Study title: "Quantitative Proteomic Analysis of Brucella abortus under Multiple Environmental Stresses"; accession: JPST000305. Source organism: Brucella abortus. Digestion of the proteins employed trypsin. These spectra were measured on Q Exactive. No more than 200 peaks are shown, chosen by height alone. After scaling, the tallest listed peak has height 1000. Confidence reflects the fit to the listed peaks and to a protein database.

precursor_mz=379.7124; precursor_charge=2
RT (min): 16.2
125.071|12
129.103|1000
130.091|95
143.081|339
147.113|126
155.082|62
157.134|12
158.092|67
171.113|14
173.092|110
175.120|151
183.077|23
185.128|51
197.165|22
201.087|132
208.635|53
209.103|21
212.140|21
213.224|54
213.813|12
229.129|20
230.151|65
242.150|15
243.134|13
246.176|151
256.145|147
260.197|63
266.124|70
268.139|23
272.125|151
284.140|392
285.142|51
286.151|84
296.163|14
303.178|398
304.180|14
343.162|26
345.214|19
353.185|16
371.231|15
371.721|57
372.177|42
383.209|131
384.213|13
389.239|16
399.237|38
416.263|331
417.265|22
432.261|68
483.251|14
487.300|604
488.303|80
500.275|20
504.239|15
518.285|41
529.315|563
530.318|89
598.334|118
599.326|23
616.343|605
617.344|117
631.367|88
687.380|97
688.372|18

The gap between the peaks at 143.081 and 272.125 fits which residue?
Taking the difference yields 129.044, in agreement with glutamate (E), residue mass 129.043.

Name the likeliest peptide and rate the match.
AAEALGAR
Assignment confidence: 99%
Could also be: nothing close

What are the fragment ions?
| m/z | ion |
|---|---|
| 125.071 | b2-18 |
| 143.081 | b2 |
| 157.134 | int AL-28 |
| 158.092 | y1-17 |
| 171.113 | int LG |
| 173.092 | int AE-28 |
| 175.120 | y1 |
| 183.077 | int AE-18 |
| 185.128 | int AL |
| 201.087 | int AE |
| 208.635 | y4^2 |
| 229.129 | y2-17 |
| 242.150 | int ALG |
| 272.125 | b3 |
| 286.151 | y3-17 |
| 303.178 | y3 |
| 304.180 | y3+i |
| 343.162 | b4 |
| 399.237 | y4-17 |
| 416.263 | y4 |
| 417.265 | y4+i |
| 487.300 | y5 |
| 488.303 | y5+i |
| 598.334 | y6-18 |
| 616.343 | y6 |
| 617.344 | y6+i |
| 687.380 | y7 |

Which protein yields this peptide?
Acetyltransferase, GNAT family (BruAb1_1881, Q57AZ1), residues 52 to 59.

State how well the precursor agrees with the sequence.
Calculated m/z: 379.7114; error: +2.6 ppm.

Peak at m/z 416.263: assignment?
The identity of the m/z 416.263 peak is y4: the last 4 residues (LGAR), charge 1+.

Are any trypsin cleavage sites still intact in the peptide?
Zero.